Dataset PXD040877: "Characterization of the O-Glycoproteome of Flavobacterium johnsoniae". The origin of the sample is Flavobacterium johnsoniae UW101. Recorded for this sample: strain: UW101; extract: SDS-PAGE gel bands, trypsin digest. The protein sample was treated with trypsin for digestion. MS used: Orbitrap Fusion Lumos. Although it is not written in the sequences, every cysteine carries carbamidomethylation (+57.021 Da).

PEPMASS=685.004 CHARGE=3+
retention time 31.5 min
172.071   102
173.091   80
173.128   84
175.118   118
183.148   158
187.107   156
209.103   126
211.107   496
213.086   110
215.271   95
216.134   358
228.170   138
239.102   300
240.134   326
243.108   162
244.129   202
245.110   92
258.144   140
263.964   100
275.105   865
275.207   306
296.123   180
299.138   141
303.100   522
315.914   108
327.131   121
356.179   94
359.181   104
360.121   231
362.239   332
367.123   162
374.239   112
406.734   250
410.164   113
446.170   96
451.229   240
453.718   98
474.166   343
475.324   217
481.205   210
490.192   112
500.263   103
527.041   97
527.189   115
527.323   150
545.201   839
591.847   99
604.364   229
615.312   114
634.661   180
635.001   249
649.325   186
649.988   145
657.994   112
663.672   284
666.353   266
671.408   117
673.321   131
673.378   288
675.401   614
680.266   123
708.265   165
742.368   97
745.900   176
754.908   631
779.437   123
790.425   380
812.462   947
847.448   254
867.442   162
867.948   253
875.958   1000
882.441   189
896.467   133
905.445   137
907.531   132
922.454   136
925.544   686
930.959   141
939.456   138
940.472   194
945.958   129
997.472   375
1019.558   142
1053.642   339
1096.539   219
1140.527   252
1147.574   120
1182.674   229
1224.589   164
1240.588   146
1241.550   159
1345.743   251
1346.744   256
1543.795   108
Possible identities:
1. (+42.01)-MEGNAYYEKIHAELSKK - moderate
Observed mass: 2051.990 Da
Annotated peaks: 875.958 y15²⁺, 812.462 y7, 275.105 a2, 545.201 b5, 925.544 y8, 754.908 y12²⁺, 675.401 y6, 303.100 b2, 790.425 y13²⁺, 216.134 SK internal, 474.166 b4, 1053.642 y9, 362.239 y3, 240.134 EK-H2O internal, 275.207 y2, 673.378 y11²⁺, 1346.744 y11 13C, 847.448 y14²⁺, 867.948 y15-NH3²⁺ 13C, 1345.743 y11, 406.734 y7²⁺, 451.229 IHAE internal, 360.121 b3, 604.364 y5, 1182.674 y10, 475.324 y4, 940.472 y16²⁺, 745.900 y12-H2O²⁺, 708.265 b6, 867.442 y15-NH3²⁺, 243.108 GNA internal, 1241.550 b10, 527.323 y9²⁺, 299.138 YY-CO internal, 258.144 EK internal, 907.531 y8-H2O, 209.103 HA internal, 680.266 a6, 327.131 YY internal, 527.189 b5-H2O, 172.071 GN internal, 591.847 y10²⁺, 446.170 a4